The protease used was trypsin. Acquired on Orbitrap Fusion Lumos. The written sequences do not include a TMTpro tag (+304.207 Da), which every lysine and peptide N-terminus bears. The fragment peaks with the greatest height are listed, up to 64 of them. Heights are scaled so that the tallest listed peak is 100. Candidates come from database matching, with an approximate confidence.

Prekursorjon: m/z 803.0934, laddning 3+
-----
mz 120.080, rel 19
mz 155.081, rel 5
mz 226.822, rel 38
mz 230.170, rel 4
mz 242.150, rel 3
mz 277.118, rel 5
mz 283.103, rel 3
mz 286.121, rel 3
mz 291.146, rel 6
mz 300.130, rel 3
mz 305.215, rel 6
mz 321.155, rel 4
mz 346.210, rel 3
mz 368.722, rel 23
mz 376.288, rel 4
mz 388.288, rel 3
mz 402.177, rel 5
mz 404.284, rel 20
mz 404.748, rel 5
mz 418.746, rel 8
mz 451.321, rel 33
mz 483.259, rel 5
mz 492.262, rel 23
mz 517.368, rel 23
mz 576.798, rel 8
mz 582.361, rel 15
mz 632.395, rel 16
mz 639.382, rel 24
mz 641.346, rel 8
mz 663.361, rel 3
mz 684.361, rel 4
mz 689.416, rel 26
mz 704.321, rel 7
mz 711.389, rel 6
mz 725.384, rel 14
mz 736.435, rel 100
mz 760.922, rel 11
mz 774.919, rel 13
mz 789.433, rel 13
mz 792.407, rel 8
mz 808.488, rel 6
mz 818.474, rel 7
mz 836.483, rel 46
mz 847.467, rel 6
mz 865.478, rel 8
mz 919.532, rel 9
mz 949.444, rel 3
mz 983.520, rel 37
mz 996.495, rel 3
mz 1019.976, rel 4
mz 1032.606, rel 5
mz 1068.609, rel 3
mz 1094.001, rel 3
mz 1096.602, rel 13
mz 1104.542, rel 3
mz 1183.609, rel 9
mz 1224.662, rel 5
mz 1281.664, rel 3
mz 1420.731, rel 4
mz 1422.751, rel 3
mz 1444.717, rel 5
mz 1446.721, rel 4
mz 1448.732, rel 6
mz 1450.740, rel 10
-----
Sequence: VIN(deam)GFM(ox)IQGGGFEPGMK
Confidence: 99%
PTMs: deamidation on N3 and oxidation on M6
Theoretical neutral mass: 2406.2573 Da
Share of listed intensity explained: 64%
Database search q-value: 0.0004
Observed mass: 2406.258 Da
Order not fixed by the main ion series: G9-F12
Fragment ions:
120.08 → imm. F
155.08 → PG internal
242.15 → IQ internal
277.12 → FE internal
286.12 → PGM internal
300.13 → QGGG internal
305.22 → whole tag
368.72 → y4(2+)
376.29 → a1
404.28 → b1
451.32 → y1
517.37 → b2
582.36 → y2
632.40 → b3
639.38 → y3
689.42 → b4
736.44 → y4
808.49 → a5
818.47 → b5-H2O
836.48 → b5
847.47 → y5-H2O
865.48 → y5
983.52 → b6
1032.61 → b7-CH4SO
1068.61 → a7
1096.60 → b7
1183.61 → y9
1224.66 → b8